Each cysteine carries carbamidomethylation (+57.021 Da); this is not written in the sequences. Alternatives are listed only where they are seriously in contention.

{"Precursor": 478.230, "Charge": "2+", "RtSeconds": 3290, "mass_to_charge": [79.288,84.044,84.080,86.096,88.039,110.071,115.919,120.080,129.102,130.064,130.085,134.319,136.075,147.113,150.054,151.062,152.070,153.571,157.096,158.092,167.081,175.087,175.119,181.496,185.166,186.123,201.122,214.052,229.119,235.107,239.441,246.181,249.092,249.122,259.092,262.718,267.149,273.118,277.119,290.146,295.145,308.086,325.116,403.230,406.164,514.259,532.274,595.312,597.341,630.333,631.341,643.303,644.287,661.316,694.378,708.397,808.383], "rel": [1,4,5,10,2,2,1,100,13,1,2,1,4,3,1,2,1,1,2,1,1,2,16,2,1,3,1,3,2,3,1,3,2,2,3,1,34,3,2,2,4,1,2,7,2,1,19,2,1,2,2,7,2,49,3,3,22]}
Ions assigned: 175.119 = y1 +R, 290.146 = y2 +D, 403.230 = y3 +L, 532.274 = y4 +E, 661.316 = y5 +E, 808.383 = y6 +F, 295.145 = b2 +FF, 158.092 = y1-17, 273.118 = y2-17, 514.259 = y4-18, 643.303 = y5-18, 644.287 = y5-17, 267.149 = a2, 201.122 = internal LD-28, 229.119 = internal LD, 249.122 = internal FE-28, 259.092 = internal EE, 277.119 = internal FE, 406.164 = internal FEE, 84.044 = E-18 immonium, 86.096 = L/I immonium, 88.039 = D immonium, 120.080 = F immonium
Match: FFEELDR
Confidence: confident
PTMs: none | Intensity explained: 79% | Cleavages seen: 6 of 6 | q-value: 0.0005 | Organism: Pisum sativum | Neutral mass: 954.445 Da

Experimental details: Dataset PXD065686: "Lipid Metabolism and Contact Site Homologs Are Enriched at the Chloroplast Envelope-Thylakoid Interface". The sample was obtained from Lathyrus oleraceus. Conditions of this sample: material: chloroplast membrane fraction; extract: sucrose gradient membrane fraction, in-gel tryptic digest. Digestion: trypsin. Source instrument: Orbitrap Eclipse.